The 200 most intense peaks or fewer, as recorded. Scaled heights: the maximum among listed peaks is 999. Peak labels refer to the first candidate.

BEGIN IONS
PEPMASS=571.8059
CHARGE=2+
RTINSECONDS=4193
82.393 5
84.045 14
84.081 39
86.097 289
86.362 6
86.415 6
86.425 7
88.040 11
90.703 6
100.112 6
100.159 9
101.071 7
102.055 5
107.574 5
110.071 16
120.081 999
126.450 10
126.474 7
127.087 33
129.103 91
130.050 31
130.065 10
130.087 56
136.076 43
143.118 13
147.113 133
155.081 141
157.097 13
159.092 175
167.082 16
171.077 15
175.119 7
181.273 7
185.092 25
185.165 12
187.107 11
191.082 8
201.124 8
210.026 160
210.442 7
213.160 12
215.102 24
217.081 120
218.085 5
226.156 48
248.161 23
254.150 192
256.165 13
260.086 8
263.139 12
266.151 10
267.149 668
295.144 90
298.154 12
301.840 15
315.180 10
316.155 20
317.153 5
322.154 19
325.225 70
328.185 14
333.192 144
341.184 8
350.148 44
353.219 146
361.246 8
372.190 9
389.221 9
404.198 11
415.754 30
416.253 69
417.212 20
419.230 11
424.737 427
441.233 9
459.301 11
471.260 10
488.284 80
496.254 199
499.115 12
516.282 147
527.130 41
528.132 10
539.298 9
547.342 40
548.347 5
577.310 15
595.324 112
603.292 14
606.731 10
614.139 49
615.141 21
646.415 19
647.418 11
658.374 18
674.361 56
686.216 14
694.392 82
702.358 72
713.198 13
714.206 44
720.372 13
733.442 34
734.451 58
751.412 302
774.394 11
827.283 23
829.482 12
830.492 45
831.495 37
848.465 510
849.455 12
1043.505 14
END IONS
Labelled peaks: 147.11 y1; 333.19 y2; 496.25 y3; 595.32 y4; 694.39 y5; 751.41 y6; 848.47 y7; 424.74 y7++; 295.14 b2; 129.10 y1-H2O; 130.09 y1-NH3; 315.18 y2-H2O; 577.31 y4-H2O; 267.15 a2; 127.09 int(PG-CO); 155.08 int(PG); 157.10 int(GV); 254.15 int(PGV); 256.17 int(GVV); 263.14 int(VY); 322.15 int(YW-CO); 350.15 int(YW); 353.22 int(PGVV); 419.23 int(GVVY); 516.28 int(PGVVY); 702.36 int(PGVVYW); 84.08 immonium K-NH3; 120.08 immonium F; 136.08 immonium Y; 159.09 immonium W
Suggested sequence: FFPGVVYWK - 99%
Formula: C61H79N11O11 | Monoisotopic mass: 1141.5961 Da | Mass error: +1.0 ppm | Matched intensity: 71% | Bond coverage: 7 of 8 | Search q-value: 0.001 | Protein's organism: Sordaria macrospora | Precursor neutral mass: 1141.597 Da | Termini: one end was not made by the enzyme

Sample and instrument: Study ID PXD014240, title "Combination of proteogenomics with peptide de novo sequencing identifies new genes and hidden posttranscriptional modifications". Sample: Sordaria macrospora. The sample was digested using trypsin.